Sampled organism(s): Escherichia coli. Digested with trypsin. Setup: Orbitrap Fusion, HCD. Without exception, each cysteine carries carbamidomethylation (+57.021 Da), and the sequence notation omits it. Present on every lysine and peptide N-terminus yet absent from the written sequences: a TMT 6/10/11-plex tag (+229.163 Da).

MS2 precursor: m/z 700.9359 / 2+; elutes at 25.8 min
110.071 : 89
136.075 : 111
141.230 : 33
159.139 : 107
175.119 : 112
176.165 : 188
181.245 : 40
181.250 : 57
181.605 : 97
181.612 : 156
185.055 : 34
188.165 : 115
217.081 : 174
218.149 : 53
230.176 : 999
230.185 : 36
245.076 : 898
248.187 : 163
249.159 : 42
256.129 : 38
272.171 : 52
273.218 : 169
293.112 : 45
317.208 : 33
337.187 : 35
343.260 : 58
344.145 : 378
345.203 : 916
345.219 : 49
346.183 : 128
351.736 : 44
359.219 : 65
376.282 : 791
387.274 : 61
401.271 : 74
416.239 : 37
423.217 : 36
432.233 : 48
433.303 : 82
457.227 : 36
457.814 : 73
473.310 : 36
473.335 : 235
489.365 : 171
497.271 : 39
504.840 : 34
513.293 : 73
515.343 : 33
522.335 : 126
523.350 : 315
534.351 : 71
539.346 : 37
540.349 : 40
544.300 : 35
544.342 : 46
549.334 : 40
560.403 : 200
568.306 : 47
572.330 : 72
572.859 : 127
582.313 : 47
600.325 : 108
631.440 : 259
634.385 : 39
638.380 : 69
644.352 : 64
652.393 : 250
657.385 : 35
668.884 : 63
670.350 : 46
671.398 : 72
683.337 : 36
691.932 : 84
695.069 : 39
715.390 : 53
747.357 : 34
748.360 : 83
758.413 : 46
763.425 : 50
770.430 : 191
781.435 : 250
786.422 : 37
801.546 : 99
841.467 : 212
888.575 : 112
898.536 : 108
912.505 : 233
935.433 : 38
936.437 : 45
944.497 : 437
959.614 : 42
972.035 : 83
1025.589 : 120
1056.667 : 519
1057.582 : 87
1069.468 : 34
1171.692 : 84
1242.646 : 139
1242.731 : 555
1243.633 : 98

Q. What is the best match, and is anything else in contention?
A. DPASVAAAIK - 99%

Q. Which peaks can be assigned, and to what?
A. y1 at 376.282; y2 at 489.365; y3 at 560.403; y4 at 631.440; y5++ at 351.736; y6 at 801.546; y6++ at 401.271; y7 at 888.575; y8 at 959.614; y9 at 1056.667; b1 at 345.203; b3 at 513.293; b4 at 600.325; b6 at 770.430; b7 at 841.467; b8 at 912.505; b9 at 1025.589; b4-H2O at 582.313; a1 at 317.208; a4 at 572.330; precursor-H2O++ at 691.932; internal-PAS at 256.129

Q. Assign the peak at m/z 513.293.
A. Peak at m/z 513.293, assigned b3: the first 3 residues (DPA), charge 1+.

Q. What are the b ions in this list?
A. b1, b3, b4, b6, b7, b8 and b9.

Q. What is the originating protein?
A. Oxidoreductase UcpA (ucpA, Q8XBJ4), residues 65 to 74.

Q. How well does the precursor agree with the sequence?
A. Theory gives m/z 700.9293; the error is then +9.4 ppm.